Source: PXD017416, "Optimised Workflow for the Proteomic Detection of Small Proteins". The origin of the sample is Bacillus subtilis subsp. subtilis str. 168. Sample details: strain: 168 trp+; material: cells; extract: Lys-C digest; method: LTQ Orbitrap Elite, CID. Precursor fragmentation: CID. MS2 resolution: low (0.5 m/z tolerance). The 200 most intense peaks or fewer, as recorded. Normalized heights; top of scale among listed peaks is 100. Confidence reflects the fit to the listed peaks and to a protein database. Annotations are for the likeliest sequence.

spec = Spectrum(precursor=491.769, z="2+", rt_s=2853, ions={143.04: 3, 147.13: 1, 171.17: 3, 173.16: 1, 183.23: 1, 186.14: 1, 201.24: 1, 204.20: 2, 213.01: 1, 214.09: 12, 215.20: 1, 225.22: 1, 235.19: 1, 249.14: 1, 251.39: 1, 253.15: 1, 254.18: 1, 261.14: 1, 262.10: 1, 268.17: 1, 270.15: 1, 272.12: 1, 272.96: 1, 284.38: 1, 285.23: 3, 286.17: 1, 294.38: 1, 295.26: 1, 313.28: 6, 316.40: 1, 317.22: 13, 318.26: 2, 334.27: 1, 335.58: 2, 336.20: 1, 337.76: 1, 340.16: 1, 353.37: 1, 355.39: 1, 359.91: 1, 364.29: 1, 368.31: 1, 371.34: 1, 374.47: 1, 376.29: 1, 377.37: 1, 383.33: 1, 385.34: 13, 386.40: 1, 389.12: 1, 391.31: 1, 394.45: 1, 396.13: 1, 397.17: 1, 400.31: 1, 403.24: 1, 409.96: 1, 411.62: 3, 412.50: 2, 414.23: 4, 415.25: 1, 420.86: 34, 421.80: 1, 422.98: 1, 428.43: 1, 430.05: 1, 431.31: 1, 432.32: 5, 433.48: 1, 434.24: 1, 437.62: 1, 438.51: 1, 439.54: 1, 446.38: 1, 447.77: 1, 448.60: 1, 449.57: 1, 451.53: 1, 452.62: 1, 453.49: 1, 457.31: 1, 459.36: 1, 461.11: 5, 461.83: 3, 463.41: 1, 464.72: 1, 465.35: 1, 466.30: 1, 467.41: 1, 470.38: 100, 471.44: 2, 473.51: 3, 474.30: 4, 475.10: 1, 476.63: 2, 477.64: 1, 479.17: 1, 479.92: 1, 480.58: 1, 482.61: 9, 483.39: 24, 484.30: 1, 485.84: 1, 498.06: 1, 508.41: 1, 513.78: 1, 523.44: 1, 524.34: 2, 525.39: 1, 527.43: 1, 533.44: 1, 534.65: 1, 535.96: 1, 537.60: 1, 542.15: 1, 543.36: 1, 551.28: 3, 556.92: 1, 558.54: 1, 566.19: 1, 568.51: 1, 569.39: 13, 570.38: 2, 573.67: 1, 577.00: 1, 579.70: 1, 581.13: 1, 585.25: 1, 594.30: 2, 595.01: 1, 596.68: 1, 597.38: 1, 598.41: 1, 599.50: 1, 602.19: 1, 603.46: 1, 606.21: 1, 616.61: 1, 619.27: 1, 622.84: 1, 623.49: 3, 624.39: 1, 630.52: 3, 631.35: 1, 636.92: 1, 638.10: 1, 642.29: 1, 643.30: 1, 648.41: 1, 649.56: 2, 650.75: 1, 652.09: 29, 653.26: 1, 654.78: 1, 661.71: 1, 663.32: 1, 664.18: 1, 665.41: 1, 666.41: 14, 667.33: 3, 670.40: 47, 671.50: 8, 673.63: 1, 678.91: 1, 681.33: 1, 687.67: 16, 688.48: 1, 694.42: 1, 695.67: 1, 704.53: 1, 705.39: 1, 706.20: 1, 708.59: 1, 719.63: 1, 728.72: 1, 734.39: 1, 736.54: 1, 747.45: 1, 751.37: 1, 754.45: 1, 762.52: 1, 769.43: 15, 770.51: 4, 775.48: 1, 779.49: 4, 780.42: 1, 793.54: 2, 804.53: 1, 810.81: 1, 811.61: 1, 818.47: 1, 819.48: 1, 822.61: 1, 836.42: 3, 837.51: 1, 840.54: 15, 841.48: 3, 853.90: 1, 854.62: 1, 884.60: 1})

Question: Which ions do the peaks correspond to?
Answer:
204.20,y2
317.22,y3
432.32,y4
569.39,y5
670.40,y6
769.43,y7
385.34,y7(2+)
840.54,y8
420.86,y8(2+)
143.04,b1
214.09,b2
313.28,b3
666.41,b6
779.49,b7
836.42,b8
482.61,p-18(2+)
433.48,y4 iso1
570.38,y5 iso1
667.33,b6 iso1
671.50,y6 iso1
770.51,y7 iso1
780.42,b7 iso1
837.51,b8 iso1
841.48,y8 iso1

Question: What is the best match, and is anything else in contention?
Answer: {"[Carbamyl]-VAVTHDLGK": 0.85}

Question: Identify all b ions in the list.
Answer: b1, b2, b3, b6, b7 and b8.

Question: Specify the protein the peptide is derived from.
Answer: Putative ABC transporter substrate-binding lipoprotein YhfQ (yhfQ, C0SP94), residues 34 to 42.

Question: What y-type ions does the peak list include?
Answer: y2, y3, y4, y5, y6, y7 and y8.

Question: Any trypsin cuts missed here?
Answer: No missed sites.